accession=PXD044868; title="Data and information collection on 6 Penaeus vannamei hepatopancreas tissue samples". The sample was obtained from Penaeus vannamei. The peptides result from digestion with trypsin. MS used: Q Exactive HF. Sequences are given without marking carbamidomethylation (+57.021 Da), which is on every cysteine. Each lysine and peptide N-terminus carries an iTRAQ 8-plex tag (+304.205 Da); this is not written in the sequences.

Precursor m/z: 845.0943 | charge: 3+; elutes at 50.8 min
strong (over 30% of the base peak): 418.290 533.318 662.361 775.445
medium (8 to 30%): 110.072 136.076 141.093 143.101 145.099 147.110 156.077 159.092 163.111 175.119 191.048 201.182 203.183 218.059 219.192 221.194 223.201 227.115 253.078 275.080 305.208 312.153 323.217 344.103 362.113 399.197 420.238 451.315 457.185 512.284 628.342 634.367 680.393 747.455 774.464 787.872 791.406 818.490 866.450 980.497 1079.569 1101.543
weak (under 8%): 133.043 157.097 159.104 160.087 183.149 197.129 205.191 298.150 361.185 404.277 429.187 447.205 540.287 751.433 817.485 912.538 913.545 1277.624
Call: DLFANIVMSGGTTMYPGIADR
Confidence in the match: probable
Modified residues: only the fixed ones | Chemical formula: C104[13C]7H177N28[15N]O34S2 | Calculated mass: 2532.2659 Da | Share of listed intensity explained: 17% | Bonds covered: 8 of 20 | Precursor neutral mass: 2532.261 Da | Order not shown by the fragments: N5-M14, P16-I18, A19-D20
Ion assignments:
immonium Y 136.076
y1 175.119
y3 361.185
b1 420.238
b2 533.318
y6 628.342
b3 680.393
b4 751.433
y7 791.406